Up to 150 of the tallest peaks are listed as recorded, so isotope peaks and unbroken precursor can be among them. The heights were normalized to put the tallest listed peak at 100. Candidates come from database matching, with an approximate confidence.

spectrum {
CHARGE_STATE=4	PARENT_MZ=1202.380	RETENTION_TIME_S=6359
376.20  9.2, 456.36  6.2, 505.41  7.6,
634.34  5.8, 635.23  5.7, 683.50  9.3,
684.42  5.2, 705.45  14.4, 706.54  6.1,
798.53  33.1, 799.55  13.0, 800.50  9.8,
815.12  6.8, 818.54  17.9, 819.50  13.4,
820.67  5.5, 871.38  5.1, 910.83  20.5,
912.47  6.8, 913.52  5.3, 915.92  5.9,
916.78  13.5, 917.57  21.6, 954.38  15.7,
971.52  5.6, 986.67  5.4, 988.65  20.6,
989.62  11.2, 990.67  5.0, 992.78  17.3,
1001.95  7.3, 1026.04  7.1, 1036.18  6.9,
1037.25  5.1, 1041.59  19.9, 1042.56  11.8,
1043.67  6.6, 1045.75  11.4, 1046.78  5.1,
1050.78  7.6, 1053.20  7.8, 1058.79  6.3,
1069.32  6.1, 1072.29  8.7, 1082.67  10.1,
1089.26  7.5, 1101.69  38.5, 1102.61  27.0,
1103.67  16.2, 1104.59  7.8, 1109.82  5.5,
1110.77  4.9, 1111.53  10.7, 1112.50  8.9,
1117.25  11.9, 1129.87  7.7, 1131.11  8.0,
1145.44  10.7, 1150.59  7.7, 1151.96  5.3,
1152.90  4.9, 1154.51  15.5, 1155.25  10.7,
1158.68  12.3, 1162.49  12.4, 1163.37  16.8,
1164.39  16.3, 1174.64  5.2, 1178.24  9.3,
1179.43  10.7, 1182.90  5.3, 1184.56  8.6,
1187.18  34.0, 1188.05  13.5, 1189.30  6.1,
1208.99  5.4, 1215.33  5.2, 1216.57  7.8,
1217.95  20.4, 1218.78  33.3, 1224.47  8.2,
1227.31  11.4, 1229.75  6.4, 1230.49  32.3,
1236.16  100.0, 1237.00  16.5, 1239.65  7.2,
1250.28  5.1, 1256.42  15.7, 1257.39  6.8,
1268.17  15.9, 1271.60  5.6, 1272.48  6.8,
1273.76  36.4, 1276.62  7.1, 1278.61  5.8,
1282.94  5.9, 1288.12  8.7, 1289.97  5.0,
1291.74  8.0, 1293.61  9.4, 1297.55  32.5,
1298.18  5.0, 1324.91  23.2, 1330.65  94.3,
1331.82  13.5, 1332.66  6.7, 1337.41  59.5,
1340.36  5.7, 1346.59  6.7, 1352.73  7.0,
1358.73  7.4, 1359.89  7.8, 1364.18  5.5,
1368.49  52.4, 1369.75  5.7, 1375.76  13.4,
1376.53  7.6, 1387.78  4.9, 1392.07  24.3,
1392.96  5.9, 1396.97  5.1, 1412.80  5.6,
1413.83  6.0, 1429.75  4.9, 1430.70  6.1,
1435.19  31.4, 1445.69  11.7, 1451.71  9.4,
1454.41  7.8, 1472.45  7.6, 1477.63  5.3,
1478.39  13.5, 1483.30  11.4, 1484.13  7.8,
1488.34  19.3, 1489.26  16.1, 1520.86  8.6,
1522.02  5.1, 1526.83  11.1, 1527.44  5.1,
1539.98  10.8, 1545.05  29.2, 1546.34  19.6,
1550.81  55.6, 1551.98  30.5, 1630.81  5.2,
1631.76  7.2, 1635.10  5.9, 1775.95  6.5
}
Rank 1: (tmt)-IINLDNESQTTSSSNNEK(tmt)PGEQEK(tmt)EEDIAVLAEEK(tmt) isolated at M+1
How sure: 60%
Competing matches: (tmt)-IINLDNESQTTSSSNNEK(tmt)PGEQ(deam)EK(tmt)EEDIAVLAEEK(tmt) 5%; (tmt)-IINLDN(deam)ESQTTSSSNNEK(tmt)PGEQEK(tmt)EEDIAVLAEEK(tmt) 5%
Explained peaks (first sequence):
  1101.69 y8
  1273.76 b28³⁺
  798.53 b5
  1102.61 y8+i
  917.57 y6
  988.65 y7
  910.83 y18³⁺
  1217.95 b18²⁺
  1041.59 b7
  818.54 y5
  1154.51 b25³⁺
  705.45 y4
  916.78 y12²⁺
  799.55 b5+i
  1042.56 b7+i
  989.62 y7+i
  1111.53 b24³⁺ or b8-NH3
  683.50 b4
  376.20 y1
  505.41 y2
  1239.65 b9-NH3
  912.47 b6
  456.36 b2
  706.54 y4+i
  634.34 y3
  684.42 b4+i
  1429.75 y19²⁺

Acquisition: The sample under study is from Homo sapiens. Recorded for this sample: fraction: 18. Proteins were cut into peptides with trypsin. Fragmentation was carried out by CID, with Orbitrap Fusion Lumos as the instrument. Fragment masses are of low resolution, good to about 0.5 m/z.